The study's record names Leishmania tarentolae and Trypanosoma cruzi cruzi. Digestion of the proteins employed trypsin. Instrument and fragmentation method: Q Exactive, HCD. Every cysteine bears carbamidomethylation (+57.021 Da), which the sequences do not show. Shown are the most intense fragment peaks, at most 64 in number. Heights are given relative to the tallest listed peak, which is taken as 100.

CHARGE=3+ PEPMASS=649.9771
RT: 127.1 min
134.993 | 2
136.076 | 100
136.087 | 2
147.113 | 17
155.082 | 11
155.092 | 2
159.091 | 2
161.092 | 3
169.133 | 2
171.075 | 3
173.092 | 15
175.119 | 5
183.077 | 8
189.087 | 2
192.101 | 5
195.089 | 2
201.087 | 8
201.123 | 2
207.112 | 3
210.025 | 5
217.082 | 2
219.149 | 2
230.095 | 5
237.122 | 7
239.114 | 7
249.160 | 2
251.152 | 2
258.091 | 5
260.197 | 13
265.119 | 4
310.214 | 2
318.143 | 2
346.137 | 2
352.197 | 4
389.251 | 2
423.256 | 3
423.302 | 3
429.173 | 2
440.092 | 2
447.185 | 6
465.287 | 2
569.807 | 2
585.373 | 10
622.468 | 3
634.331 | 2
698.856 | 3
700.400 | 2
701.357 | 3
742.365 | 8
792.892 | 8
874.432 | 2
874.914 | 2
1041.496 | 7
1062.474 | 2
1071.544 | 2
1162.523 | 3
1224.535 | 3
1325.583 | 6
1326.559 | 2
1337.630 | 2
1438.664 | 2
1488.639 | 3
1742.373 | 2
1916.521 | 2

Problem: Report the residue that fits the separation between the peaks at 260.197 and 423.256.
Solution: They sit 163.059 apart, and that matches tyrosine (Y) (residue mass 163.063).

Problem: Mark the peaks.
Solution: 147.113 [y1 +K] | 260.197 [y2 +L] | 423.256 [y3 +Y] | 569.807 [y8++] | 634.331 [y9++ +E] | 698.856 [y10++ +E] | 742.365 [y11++ +S] | 792.892 [y12++ +T] | 874.432 [y13++ +Y] | 201.087 [b2 +EA] | 183.077 [b2-H2O] | 346.137 [b3-H2O] | 447.185 [b4-H2O] | 173.092 [a2] | 161.092 [int(TS-CO)] | 171.075 [int(TS-H2O)] | 189.087 [int(TS)] | 217.082 [int(SE)] | 237.122 [int(YT-CO)] | 265.119 [int(YT)] | 136.076 [immonium Y] | 159.091 [immonium W]

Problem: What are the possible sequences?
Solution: EAYTSEEWREMLYLK (prob. 0.99)

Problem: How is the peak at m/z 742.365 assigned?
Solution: The ion at m/z 742.365 is y11++, corresponding to the last 11 residues (SEEWREMLYLK), charge 2+.